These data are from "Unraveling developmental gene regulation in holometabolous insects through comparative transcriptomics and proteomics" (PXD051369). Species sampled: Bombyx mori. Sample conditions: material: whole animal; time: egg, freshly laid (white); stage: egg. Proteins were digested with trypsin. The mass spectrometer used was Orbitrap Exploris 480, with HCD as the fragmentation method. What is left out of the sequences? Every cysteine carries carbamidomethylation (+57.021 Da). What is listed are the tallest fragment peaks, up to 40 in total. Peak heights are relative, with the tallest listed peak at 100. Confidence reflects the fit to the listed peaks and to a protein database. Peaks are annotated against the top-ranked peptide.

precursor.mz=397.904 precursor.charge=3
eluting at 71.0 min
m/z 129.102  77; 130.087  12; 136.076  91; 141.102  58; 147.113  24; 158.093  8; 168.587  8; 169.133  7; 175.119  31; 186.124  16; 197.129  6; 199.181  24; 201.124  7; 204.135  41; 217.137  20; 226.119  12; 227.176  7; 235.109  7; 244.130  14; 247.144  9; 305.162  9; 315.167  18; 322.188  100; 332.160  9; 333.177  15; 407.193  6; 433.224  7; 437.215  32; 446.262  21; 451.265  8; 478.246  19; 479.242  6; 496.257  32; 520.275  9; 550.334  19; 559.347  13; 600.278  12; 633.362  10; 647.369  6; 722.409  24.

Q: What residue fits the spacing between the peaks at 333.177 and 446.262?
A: That is a gap of 113.085, so it matches leucine or isoleucine (L/I) (residue mass 113.084).

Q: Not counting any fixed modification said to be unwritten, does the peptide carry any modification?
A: No reportable modification.

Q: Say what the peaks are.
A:
| m/z | ion |
|---|---|
| 129.102 | y1-H2O |
| 130.087 | y1-NH3 |
| 136.076 | Imm-Y |
| 147.113 | y1 |
| 186.124 | y2-H2O |
| 199.181 | a2 |
| 204.135 | y2 |
| 227.176 | b2 |
| 315.167 | y3-H2O |
| 333.177 | y3 |
| 407.193 | internal DKY |
| 446.262 | y4 |
| 520.275 | internal LDKY |
| 559.347 | y5 |
| 633.362 | b5 |
| 722.409 | y6 |

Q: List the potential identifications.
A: LLDKYILEGK (prob. 99%)

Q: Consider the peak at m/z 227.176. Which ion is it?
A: m/z 227.176, ion b2, the first 2 residues (LL), charge 1+.

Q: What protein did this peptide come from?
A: Peptidase M3A/M3B catalytic domain-containing protein (A0A8R1WQU7), residues 168 to 177.

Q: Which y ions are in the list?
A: y1, y2, y3, y4, y5 and y6.

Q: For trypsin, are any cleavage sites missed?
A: 1, on the C-terminal side of K4.